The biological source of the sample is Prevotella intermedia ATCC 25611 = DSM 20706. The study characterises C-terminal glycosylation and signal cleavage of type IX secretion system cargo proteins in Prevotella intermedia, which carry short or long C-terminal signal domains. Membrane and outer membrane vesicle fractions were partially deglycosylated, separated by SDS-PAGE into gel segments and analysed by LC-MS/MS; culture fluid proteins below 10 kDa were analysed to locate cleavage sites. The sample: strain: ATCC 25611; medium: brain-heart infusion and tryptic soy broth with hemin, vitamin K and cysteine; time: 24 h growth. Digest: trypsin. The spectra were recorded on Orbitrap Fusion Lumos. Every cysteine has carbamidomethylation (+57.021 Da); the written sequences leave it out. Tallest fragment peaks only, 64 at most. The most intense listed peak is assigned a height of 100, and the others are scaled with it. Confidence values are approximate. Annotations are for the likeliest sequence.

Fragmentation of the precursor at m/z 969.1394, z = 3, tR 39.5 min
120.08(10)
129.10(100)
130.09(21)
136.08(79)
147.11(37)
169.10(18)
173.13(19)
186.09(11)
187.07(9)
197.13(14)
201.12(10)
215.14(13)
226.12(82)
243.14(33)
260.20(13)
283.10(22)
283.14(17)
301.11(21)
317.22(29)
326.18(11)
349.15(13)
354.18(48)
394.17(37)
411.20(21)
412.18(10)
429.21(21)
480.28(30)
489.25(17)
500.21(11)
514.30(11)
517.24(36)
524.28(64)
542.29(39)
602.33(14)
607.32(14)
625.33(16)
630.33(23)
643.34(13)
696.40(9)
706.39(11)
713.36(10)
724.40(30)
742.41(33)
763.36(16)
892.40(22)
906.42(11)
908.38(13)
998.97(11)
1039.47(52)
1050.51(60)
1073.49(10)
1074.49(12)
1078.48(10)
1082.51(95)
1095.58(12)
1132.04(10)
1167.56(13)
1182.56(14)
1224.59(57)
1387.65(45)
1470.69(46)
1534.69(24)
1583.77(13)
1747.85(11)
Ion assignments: 147.11 (y1), 260.20 (y2), 317.22 (y3), 480.28 (y4), 763.36 (y7), 892.40 (y8), 1039.47 (y9), 1167.56 (y10), 1224.59 (y11), 1387.65 (y12), 1534.69 (y13), 1082.51 (y19^2), 1132.04 (y20^2), 1182.56 (y21^2), 187.07 (b2), 301.11 (b3), 429.21 (b4), 542.29 (b5), 643.34 (b6), 742.41 (b7), 1095.58 (b11), 129.10 (y1-H2O), 130.09 (y1-NH3), 630.33 (y6-H2O), 1470.69 (y13-CH4SO), 1583.77 (y14-CH4SO), 1050.51 (y19-CH4SO^2), 1073.49 (y19-H2O^2), 283.10 (b3-H2O), 411.20 (b4-H2O), 412.18 (b4-NH3), 524.28 (b5-H2O), 625.33 (b6-H2O), 724.40 (b7-H2O), 514.30 (a5), 169.10 (int. PA), 173.13 (int. TV-CO), 186.09 (int. GQ), 197.13 (int. VP), 201.12 (int. TV), 215.14 (int. IT), 226.12 (int. PAG), 243.14 (int. NK), 349.15 (int. GQY), 354.18 (int. PAGQ), 517.24 (int. PAGQY), 120.08 (imm F), 136.08 (imm Y)
Candidates:
1. EGNKITVPAGQYIM(+15.99)YGKFEDGE(-18.01)YGIK, probability 50%
2. EGNKITVPAGQYIM(+15.99)YGKFED(-18.01)GEYGIK, probability 35%
Too few site-determining ions to place the modification firmly.
Measured neutral mass: 2904.396 Da